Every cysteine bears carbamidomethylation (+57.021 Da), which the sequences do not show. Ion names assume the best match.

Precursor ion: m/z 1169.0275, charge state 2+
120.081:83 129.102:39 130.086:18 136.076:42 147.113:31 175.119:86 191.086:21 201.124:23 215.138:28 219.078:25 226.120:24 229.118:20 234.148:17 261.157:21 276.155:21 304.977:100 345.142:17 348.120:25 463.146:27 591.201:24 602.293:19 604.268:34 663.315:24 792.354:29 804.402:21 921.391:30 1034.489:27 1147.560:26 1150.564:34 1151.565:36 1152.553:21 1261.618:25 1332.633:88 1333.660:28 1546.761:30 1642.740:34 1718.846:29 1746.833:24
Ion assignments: 147.113 = y1 +K | 276.155 = y2 +E | 663.315 = y6 | 792.354 = y7 +E | 921.391 = y8 +E | 1034.489 = y9 +I | 1147.560 = y10 +L | 1261.618 = y11 +N | 1332.633 = y12 +A | 1546.761 = y14 +TI | 1746.833 = y16 +AE | 219.078 = b2 +M(+15.99)A | 348.120 = b3 +E | 463.146 = b4 +D | 591.201 = b5 +Q | 129.102 = y1-H2O | 130.086 = y1-NH3 | 191.086 = a2
Putative IDs:
- M(+15.99)AEDQAETIANLIEECGGLEK (99%)
Modifications: oxidation on M1; Formula: C95H157N25O39S2; Calculated monoisotopic mass: 2336.0512 Da; Bonds covered: 14 of 20; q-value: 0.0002; Source protein: Importin subunit alpha-3 (Kpna4, O35343); Protein's organism: Mus musculus

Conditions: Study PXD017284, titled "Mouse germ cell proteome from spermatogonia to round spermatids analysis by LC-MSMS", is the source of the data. Sample source (organism): Mus musculus. For digestion, trypsin was used. Spectra were recorded on Q Exactive HF using HCD fragmentation.